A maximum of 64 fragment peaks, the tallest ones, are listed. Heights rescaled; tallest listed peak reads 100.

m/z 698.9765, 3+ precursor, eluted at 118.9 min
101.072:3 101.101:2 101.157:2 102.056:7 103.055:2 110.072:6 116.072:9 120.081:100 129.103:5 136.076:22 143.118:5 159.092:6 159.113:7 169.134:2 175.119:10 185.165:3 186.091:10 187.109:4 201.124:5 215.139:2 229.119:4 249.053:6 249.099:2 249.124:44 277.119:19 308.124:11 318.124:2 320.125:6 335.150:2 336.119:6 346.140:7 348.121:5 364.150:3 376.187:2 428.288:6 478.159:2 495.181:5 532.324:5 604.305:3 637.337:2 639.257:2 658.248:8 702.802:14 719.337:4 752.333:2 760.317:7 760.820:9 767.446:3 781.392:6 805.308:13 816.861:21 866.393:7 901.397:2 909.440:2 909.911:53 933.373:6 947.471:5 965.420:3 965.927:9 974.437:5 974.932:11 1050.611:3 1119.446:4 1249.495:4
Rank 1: FESVLDREWQFYC[Carbamidomethyl]C[Carbamidomethyl]R
Reliability: 0.99
PTMs: carbamidomethylation on C13 and carbamidomethylation on C14
Calculated monoisotopic mass: 2093.9088 Da
Error: -0.5 ppm
Bond coverage: 13 of 14
Protein match: Dermatopontin (DPT, Q07507)
Residues: 120-134
Assigned peaks:
imm(Q): 101.072
imm(E): 102.056
imm(F): 120.081
imm(Y): 136.076
imm(W): 159.092
int. SV-CO: 159.113
y1: 175.119
int. SV: 187.109
int. LD-CO: 201.124
int. LD: 229.119
a2: 249.124
b2: 277.119
y2-NH3: 318.124
y2: 335.150
b3-H2O: 346.140
b3: 364.150
y3-NH3: 478.159
y3: 495.181
y4: 658.248
y9²⁺: 702.802
b11²⁺: 719.337
y10²⁺: 760.317
y10²⁺ isotope: 760.820
y5: 805.308
y11²⁺: 816.861
y12²⁺: 866.393
y13-NH3²⁺: 901.397
y13²⁺: 909.911
y6: 933.373
y14-H2O²⁺: 965.420
y14-NH3²⁺: 965.927
y14²⁺: 974.437
y14²⁺ isotope: 974.932
y7: 1119.446

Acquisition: Organism of origin: Homo sapiens. Snap-frozen tissue washed in PBS, lysed in 8 M urea with sonication, trypsin digested, C18 cleanup; 1 µg peptides on nano-LC Q Exactive, 240 min gradient, label-free DDA. Sample conditions: material: brain tumor tissue; clinical group: meningioma. Protease used: trypsin. Fragmentation: HCD; instrument: Q Exactive.